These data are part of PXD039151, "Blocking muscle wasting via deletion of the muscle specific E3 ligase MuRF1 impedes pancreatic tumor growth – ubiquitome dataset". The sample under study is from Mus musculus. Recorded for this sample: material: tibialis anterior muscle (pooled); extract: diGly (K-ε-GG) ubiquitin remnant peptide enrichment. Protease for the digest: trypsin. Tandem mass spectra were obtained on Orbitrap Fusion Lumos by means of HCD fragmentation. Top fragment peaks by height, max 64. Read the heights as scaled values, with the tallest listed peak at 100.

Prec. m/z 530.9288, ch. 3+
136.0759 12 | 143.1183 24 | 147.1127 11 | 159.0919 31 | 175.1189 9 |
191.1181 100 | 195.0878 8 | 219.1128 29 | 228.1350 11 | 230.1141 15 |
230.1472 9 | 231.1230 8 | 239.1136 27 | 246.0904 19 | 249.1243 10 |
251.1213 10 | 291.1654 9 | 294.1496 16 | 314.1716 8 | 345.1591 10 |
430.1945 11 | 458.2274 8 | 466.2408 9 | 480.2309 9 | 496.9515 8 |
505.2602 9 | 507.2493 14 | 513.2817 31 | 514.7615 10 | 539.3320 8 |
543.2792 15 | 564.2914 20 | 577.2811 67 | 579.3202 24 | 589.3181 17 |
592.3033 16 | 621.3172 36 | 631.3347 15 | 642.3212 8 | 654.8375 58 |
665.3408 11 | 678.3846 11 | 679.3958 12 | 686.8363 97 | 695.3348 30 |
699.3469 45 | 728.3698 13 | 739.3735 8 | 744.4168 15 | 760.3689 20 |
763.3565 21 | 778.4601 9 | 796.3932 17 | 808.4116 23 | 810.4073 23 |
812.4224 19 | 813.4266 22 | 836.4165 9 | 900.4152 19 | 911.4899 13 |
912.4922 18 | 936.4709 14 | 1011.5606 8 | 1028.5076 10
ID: AFMNVKHWPWM[+15.9949]K
Confidence: confident, 99%
Modifications: oxidation on M11 | Monoisotopic mass: 1589.7635 Da | Error: +0.6 ppm | Explained intensity: 56% | Bond coverage: 11 of 11 | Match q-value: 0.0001 | Neutral mass: 1589.765 Da
Fragment matches: 147.1127 y1; 294.1496 y2; 480.2309 y3; 577.2811 y4; 763.3565 y5; 900.4152 y6; 1028.5076 y7; 514.7615 y7²⁺; 564.2914 y8²⁺; 621.3172 y9²⁺; 686.8363 y10²⁺; 458.2274 y10³⁺; 760.3689 y11²⁺; 507.2493 y11³⁺; 219.1128 b2; 513.2817 y4-CH4SO; 836.4165 y6-CH4SO; 589.3181 y9-CH4SO²⁺; 654.8375 y10-CH4SO²⁺; 728.3698 y11-CH4SO²⁺; 810.4073 b7-H2O; 191.1181 a2; 246.0904 MN internal; 345.1591 MNV internal; 159.0919 imm. W